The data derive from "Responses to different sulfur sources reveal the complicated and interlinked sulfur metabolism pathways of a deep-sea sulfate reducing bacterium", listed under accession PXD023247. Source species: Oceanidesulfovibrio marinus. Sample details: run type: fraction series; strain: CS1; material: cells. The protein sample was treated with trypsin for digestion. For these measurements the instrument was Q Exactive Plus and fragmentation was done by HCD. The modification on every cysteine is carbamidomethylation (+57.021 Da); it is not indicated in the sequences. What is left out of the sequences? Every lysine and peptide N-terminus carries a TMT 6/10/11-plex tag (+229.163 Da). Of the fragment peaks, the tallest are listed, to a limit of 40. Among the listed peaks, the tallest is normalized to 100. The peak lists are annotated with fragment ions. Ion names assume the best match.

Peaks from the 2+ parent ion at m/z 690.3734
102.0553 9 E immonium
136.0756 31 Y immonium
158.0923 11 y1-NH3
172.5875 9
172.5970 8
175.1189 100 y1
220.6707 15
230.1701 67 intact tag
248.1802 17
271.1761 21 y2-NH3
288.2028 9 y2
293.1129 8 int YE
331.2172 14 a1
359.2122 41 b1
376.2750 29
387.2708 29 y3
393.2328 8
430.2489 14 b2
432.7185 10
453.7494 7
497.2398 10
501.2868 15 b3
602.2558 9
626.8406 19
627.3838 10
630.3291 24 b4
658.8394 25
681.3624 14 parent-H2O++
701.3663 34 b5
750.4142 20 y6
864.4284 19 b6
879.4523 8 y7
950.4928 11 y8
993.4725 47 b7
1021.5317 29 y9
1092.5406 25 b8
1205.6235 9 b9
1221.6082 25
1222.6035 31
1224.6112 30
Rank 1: EAAEAYEVLR - 99%
Modifications: only the fixed ones
Formula: C58[13C]4H99N14[15N]O20
Calculated mass: 1378.7295 Da
Precursor mass error: +2.0 ppm
Intensity explained: 70%
Cleavages seen: 9 of 9
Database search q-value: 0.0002
Order not fixed by the main ion series: none